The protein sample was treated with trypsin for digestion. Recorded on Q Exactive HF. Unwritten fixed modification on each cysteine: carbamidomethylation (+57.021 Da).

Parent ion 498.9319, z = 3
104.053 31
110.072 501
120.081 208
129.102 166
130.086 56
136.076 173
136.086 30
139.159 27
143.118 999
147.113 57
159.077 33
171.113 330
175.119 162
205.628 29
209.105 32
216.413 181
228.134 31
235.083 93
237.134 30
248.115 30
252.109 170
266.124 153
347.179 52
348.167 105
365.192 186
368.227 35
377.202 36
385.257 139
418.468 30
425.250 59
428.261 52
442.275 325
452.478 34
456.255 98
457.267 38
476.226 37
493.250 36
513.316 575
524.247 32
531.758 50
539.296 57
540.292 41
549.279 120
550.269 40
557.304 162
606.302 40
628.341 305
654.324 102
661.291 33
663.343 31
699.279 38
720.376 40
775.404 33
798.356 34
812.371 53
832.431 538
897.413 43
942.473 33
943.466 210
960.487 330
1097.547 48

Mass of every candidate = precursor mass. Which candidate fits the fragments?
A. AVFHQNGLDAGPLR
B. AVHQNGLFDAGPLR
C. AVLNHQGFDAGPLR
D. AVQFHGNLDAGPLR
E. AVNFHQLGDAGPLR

Option C.

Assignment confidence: 99%
Fragment assignments: 110.072 [immonium H], 120.081 [immonium F], 143.118 [a2], 171.113 [b2], 175.119 [y1], 228.134 [int(LN)], 252.109 [int(NH)], 266.124 [int(HQ)], 365.192 [int(LNH)], 368.227 [y3-17], 385.257 [y3], 425.250 [y4-17], 442.275 [y4], 493.250 [prec-17^3], 513.316 [y5], 549.279 [y10^2], 606.302 [y11^2], 628.341 [y6], 654.324 [y12-17^2], 720.376 [b7], 775.404 [y7], 832.431 [y8], 942.473 [y9-18], 943.466 [y9-17], 960.487 [y9], 1097.547 [y10]